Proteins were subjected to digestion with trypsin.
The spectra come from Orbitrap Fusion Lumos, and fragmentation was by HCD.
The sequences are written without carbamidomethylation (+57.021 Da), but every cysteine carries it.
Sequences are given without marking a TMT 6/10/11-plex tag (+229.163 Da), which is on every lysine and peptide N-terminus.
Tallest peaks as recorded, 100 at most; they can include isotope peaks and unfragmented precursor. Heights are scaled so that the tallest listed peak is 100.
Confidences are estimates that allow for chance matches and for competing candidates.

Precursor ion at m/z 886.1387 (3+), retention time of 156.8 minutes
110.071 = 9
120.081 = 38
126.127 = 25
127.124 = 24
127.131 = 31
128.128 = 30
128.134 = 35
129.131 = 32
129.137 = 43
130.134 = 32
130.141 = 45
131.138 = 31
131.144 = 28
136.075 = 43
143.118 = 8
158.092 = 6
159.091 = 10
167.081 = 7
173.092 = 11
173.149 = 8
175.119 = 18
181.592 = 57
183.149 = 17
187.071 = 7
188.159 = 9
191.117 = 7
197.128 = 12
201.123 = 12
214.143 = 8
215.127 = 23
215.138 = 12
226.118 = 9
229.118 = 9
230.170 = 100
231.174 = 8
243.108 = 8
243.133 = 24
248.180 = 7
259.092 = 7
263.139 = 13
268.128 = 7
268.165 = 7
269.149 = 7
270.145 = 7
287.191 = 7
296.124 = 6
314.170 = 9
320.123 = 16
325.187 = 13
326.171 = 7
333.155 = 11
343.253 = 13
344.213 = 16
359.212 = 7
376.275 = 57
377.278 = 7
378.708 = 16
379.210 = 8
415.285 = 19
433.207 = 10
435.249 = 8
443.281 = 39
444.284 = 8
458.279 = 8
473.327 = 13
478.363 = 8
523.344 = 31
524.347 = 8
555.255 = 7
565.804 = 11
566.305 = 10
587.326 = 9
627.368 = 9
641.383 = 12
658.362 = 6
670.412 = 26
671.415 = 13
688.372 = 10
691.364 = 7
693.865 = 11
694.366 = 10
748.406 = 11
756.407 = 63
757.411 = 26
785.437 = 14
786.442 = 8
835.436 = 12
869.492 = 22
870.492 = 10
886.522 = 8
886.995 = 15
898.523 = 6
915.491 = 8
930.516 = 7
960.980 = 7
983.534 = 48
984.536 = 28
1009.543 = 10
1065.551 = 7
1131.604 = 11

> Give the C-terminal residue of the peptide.
Lysine (K).

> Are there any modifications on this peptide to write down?
Negative.

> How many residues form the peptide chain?
Residue count: 20.

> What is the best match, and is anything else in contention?
- NVPTDINFANAVSDALDFFK (confidence 0.99)

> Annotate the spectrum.
230.170 is intact tag, 756.407 is b5, 376.275 is y1, 983.534 is b7, 130.141 is reporter, 129.137 is reporter, 443.281 is b2, 120.081 is F immonium, 128.134 is reporter, 129.131 is reporter, 130.134 is reporter, 127.131 is reporter, 131.138 is reporter, 523.344 is y2, 128.128 is reporter, 131.144 is reporter, 984.536 is b7 isotope, 670.412 is y3, 757.411 is b5 isotope, 126.127 is reporter, 127.124 is reporter, 869.492 is b6, 415.285 is a2, 344.213 is b1, 785.437 is y4, 671.415 is y3 isotope, 641.383 is b4, 333.155 is internal-NFA, 870.492 is b6 isotope, 444.284 is b2 isotope, 786.442 is y4 isotope, 524.347 is y2 isotope, 231.174 is intact tag isotope, 377.278 is y1 isotope, 898.523 is y5

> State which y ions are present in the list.
y1, y2, y3, y4 and y5.

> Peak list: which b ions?
b1, b2, b4, b5, b6 and b7.